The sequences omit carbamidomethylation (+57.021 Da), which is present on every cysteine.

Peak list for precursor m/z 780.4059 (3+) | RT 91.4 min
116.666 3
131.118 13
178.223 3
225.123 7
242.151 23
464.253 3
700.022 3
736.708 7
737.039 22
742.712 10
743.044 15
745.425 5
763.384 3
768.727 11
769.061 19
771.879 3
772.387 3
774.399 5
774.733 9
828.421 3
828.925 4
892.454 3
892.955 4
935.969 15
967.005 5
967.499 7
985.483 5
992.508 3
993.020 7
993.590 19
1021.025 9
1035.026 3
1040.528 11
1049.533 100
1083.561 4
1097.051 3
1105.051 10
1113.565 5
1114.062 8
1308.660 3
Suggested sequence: LQGGLSQLSFPLSVEPALGPYK and a calcium ion in place of two protons (+37.947 Da), position not fixed by the fragments
Estimated confidence: good, 90%
Precursor neutral mass: 2338.196 Da
Explained peaks:
225.12 → b2-NH3+
242.15 → b2+
464.25 → y4+
700.02 → y20+++
742.71 → y21+++
743.04 → y21+++ M+1
745.43 → y7+
771.88 → y14++
772.39 → y14++ M+1
774.40 → precursor-H2O+++
774.73 → precursor-NH3+++
828.42 → y15++
828.93 → y15++ M+1
892.45 → y16++
892.96 → y16++ M+1
935.97 → y17++
992.51 → y18++
1021.03 → y19++
1040.53 → y20-H2O++
1049.53 → y20++
1105.05 → y21-NH3++
1113.57 → y21++
1114.06 → y21++ M+1
1308.66 → y12+

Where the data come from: The proteins were cleaved with trypsin. The instrument in this experiment was Orbitrap Fusion Lumos; ions were fragmented by HCD.